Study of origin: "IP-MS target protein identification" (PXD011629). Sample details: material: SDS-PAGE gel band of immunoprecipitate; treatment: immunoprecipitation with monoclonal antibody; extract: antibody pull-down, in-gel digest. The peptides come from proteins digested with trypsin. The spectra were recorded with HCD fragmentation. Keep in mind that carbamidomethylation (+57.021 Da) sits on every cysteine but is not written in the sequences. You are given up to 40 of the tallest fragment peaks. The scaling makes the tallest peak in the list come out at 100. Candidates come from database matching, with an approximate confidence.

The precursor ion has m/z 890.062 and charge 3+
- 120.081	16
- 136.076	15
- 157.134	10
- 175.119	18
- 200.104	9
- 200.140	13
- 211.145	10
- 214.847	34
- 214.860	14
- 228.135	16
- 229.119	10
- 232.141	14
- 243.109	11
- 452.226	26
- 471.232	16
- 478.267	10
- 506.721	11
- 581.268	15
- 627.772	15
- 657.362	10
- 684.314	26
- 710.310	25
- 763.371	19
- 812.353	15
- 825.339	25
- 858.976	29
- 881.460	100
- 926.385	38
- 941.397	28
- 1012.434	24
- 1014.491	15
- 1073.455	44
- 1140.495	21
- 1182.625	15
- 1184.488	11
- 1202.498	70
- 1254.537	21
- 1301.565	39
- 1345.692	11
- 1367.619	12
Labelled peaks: y1 +R = 175.119, y2 +G = 232.141, y4 +GY = 452.226, y5 +E = 581.268, y6 +E = 710.310, y7 +D = 825.339, y8 +T = 926.385, y9 +F = 1073.455, y10 +E = 1202.498, y11 +V = 1301.565, b4 = 471.232, b7 +PS[+27.9949]E = 812.353, b8 +E = 941.397, b9 +A = 1012.434, b9++ = 506.721, b10 +Q = 1140.495, b11 +N = 1254.537, b11++ = 627.772, b12 +L = 1367.619, b12++ = 684.314, y10-H2O = 1184.488, internal-AQ = 200.104, internal-NL-CO = 200.140, internal-NL = 228.135, internal-VE = 229.119, internal-QN = 243.109, imm. F = 120.081, imm. Y = 136.076
Sequences that fit: {"ARENPS[+27.9949]EEAQNLVEFTDEEGYGR": 0.85}
Calculated mass: 2667.1685 Da
Matched intensity: 69%
Backbone bonds with an ion: 16 of 22
Neutral mass: 2667.164 Da
Order taken from the database: A1-N4, P5-E7, G20-Y21